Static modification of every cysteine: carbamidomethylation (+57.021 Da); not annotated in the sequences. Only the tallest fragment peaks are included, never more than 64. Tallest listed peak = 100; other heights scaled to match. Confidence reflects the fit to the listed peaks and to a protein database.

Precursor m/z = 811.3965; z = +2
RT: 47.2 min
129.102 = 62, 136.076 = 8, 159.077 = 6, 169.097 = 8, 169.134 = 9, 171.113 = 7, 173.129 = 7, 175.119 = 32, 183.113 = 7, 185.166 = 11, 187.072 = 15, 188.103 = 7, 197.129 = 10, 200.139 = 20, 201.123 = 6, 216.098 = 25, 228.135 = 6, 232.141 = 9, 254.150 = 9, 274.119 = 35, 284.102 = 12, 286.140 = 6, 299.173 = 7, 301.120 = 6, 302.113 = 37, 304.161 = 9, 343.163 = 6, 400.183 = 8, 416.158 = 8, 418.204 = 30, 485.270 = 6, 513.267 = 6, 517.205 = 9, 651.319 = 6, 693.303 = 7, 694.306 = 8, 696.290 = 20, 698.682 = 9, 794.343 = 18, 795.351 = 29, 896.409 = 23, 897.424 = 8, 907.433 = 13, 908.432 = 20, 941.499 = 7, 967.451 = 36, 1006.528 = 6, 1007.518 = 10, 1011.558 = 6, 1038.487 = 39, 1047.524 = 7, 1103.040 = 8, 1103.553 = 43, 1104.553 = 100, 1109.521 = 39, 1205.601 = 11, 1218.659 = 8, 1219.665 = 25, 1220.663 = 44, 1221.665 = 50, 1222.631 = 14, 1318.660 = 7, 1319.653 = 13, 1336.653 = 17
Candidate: DAVGGLAAATVYDGEGR
Confidence: confident
Modified residues: none
Formula: C68H108N20O26
Monoisotopic mass: 1620.7744 Da
Precursor mass error: +2.5 ppm
Explained intensity: 29%
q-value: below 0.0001
Protein match: Acyl-CoA thioesterase-like N-terminal HotDog domain-containing protein (FRAAL3459, Q0RK56)
Protein positions: 109-125
Protein's organism: Frankia alni
Neutral mass: 1620.778 Da
Stretches of unproven order: D1-A2, T10-V11, Y12-D13, G14-E15
Explained peaks: 136.076 -> Imm-Y | 159.077 -> a2 | 175.119 -> y1 | 187.072 -> b2 | 228.135 -> internal-AVG | 232.141 -> y2 | 286.140 -> b3 | 299.173 -> internal-GGLA | 343.163 -> b4 | 400.183 -> b5 | 418.204 -> y4 | 485.270 -> a6 | 513.267 -> b6 | 696.290 -> y6 | 896.409 -> y8 | 967.451 -> y9 | 1038.487 -> y10 | 1109.521 -> y11 | 1336.653 -> y14

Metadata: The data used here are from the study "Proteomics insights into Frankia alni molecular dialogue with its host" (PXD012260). Biological source: Frankia alni ACN14a. Sample conditions: strain: ACN14a. Enzymatic digestion was performed using trypsin. For these measurements the instrument was Q Exactive.